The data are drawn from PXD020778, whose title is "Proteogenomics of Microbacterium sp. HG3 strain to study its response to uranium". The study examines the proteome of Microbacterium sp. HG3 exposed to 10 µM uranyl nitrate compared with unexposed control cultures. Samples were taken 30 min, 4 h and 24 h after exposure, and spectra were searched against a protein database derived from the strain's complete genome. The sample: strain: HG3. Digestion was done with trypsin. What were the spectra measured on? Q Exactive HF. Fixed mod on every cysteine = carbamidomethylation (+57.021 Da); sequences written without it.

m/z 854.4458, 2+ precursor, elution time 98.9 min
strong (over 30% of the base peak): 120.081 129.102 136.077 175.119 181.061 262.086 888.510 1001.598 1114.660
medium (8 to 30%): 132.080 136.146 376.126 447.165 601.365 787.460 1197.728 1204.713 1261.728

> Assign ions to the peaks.
m/z 175.119: y_1+
m/z 601.365: y_5+
m/z 787.460: y_7+
m/z 888.510: y_8+
m/z 1001.598: y_9+
m/z 1261.728: y_11+
m/z 262.086: b_2+
m/z 376.126: b_3+
m/z 447.165: b_4+

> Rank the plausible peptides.
NM[Oxidation]NAM[Oxidation]ILTSVAEILR
Probability correct: 99%

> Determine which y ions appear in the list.
y1, y5, y7, y8, y9 and y11.

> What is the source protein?
Peptidase M20 (MLI01_08780, A0A4Y4B7X8, Microbacterium maritypicum), residues 116 to 130; number of other genes with the same peptide: 2.

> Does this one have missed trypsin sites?
No missed sites.